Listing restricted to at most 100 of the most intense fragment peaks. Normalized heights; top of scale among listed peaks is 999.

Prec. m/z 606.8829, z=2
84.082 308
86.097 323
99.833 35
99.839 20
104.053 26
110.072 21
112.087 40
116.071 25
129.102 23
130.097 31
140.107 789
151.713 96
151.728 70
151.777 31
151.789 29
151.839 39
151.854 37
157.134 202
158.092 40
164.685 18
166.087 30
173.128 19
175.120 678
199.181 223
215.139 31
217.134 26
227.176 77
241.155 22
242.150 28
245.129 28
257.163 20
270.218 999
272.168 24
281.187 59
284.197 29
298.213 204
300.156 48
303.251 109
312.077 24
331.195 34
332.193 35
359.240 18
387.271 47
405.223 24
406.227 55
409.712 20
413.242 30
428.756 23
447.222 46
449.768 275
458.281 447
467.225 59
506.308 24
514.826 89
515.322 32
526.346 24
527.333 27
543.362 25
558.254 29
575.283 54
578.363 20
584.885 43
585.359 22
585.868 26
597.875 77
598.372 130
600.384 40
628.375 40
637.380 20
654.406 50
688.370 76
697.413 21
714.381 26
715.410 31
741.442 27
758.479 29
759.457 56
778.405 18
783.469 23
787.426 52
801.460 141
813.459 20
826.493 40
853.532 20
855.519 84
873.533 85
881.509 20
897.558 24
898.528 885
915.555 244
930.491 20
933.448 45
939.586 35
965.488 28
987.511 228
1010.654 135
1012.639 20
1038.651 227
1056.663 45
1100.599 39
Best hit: K(prop)LPFQRLVR
How sure: 0.90
Theoretical neutral mass: 1211.7503 Da; Precursor error: +0.8 ppm; Intensity explained: 57%; Backbone bonds with an ion: 5 of 8; Precursor neutral mass: 1211.751 Da; Order taken from the database: P3-R6
Peak assignments: 175.12: y1+ +R, 387.27: y3+ +LV, 915.56: y7+, 458.28: y7++, 514.83: y8++ +L, 298.21: b2+ +K(prop)L, 826.49: b6+, 939.59: b7+ +L, 1038.65: b8+ +V, 158.09: y1-NH3+, 257.16: y2-NH3+, 526.35: y4-NH3+, 654.41: y5-NH3+, 898.53: y7-NH3+, 449.77: y7-NH3++, 506.31: y8-NH3++, 281.19: b2-NH3+, 157.13: a1+, 270.22: a2+, 1010.65: a8+, 597.88: parent-H2O++, 598.37: parent-NH3++, 217.13: int(PF-CO), 245.13: int(PF), 741.44: int(PFQRLV), 86.10: imm(L/I), 112.09: imm(R-NH3)

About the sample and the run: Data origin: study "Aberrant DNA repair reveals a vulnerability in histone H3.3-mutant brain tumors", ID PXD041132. The sample was obtained from Homo sapiens. Conditions of this sample: strain: U2OS; material: cells (histone gel bands from total extract). Digested with trypsin. Instrument and fragmentation method: Q Exactive HF, HCD.